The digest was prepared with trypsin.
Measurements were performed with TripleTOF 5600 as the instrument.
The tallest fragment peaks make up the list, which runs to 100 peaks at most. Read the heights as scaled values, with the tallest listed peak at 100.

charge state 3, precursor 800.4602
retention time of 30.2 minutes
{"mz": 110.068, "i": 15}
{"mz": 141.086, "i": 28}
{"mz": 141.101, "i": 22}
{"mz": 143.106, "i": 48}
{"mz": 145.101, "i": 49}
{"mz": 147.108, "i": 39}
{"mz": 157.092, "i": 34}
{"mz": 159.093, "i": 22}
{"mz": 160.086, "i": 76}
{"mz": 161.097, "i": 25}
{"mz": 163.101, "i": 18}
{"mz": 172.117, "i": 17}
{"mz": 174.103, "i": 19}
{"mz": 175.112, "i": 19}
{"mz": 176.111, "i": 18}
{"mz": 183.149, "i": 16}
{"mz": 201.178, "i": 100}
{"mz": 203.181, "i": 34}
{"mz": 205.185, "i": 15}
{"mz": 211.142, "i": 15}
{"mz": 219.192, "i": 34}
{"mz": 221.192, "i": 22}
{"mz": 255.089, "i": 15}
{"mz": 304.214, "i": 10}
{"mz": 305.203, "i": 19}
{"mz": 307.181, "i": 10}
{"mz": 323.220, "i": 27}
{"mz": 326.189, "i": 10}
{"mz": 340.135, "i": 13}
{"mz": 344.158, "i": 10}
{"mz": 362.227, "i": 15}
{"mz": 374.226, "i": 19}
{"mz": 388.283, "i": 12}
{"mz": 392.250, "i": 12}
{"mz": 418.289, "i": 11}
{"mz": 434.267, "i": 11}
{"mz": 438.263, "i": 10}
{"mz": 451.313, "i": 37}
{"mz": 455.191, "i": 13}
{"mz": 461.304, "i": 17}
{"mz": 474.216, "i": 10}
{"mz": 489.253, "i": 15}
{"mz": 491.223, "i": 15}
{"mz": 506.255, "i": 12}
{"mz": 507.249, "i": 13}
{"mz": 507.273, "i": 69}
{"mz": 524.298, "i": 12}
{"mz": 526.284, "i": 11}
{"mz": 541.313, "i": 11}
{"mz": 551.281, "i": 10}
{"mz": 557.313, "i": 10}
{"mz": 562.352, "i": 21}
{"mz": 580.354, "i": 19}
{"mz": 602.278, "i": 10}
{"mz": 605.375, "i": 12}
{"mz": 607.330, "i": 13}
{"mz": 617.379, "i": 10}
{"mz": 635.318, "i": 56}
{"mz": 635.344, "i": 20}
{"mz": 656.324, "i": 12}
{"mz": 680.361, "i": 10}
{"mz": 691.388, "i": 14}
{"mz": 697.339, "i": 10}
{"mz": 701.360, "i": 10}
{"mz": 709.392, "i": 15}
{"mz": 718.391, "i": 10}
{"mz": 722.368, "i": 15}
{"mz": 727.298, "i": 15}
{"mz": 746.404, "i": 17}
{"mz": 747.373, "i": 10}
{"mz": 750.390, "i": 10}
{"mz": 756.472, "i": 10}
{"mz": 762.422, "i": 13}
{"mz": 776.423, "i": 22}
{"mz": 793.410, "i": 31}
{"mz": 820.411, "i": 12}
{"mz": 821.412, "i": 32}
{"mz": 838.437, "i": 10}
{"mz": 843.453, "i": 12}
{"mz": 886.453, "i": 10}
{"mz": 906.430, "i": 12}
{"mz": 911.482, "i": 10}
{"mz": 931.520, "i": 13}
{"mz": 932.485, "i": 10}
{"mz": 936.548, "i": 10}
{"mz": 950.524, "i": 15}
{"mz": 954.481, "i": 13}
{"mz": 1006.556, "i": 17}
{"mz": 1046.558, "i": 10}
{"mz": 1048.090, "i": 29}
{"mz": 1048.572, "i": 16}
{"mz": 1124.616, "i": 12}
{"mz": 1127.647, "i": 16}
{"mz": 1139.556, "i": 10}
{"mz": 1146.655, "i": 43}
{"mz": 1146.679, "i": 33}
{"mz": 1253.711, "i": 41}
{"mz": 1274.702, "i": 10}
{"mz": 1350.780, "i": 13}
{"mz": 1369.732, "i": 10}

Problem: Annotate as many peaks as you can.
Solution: 451.313 y1; 580.354 y2; 709.392 y3; 936.548 y5; 1146.679 y7; 392.250 b1; 507.273 b2; 635.318 b3; 821.412 b4; 1253.711 b5; 1350.780 b6; 562.352 y2-H2O; 691.388 y3-H2O; 489.253 b2-H2O; 607.330 a3; 159.093 Imm-W

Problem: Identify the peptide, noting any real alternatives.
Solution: [+304.2054]-SDQWK[+304.2054]PLNLEEK[+304.2054] (confident, 99%)

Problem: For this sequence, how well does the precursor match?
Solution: Against the calculated m/z of 800.4614, the error is -1.5 ppm.

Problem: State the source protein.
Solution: Eukaryotic translation initiation factor 4 gamma 1 (Eif4g1, Q6NZJ6), residues 602 to 613.

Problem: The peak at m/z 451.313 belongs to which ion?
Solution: For m/z 451.313, the assignment is y1: the last residue (K), charge 1+.

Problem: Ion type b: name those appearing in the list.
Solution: b1, b2, b3, b4, b5 and b6.